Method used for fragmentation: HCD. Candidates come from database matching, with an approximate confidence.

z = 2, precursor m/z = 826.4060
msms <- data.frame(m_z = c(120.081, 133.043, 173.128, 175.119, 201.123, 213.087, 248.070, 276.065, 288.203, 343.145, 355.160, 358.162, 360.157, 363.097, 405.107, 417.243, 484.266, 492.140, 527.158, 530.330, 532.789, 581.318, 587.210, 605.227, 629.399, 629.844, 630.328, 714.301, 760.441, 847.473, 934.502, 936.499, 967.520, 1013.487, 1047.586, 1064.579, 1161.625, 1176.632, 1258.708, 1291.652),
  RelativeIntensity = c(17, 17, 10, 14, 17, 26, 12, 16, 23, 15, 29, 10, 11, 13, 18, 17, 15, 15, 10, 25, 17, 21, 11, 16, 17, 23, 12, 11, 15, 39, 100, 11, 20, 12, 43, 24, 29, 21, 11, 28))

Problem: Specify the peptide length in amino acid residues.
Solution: 14 residues.

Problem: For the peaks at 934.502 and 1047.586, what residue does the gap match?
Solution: Difference 113.084, in line with leucine or isoleucine (L/I) (residue mass 113.084).

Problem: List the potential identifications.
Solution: ISC[Carbamidomethyl]DELSSMVLELR (confidence 99%)

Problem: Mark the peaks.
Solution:
y1	175.119
y2	288.203
y3	417.243
y4	530.330
y5	629.399
y6	760.441
y7	847.473
y8	934.502
y9	1047.586
y10	1176.632
y11	1291.652
b2	201.123
b5	605.227
b3-H2O	343.145
b5-H2O	587.210
a2	173.128
int. SC[Carbamidomethyl]	248.070
int. C[Carbamidomethyl]D	276.065
int. DEL	358.162
int. SC[Carbamidomethyl]D	363.097
int. C[Carbamidomethyl]DE	405.107
int. SC[Carbamidomethyl]DE	492.140
imm. C(cam)	133.043

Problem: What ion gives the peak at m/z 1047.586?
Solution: The ion y9 accounts for m/z 1047.586: the last 9 residues (LSSMVLELR), charge 1+.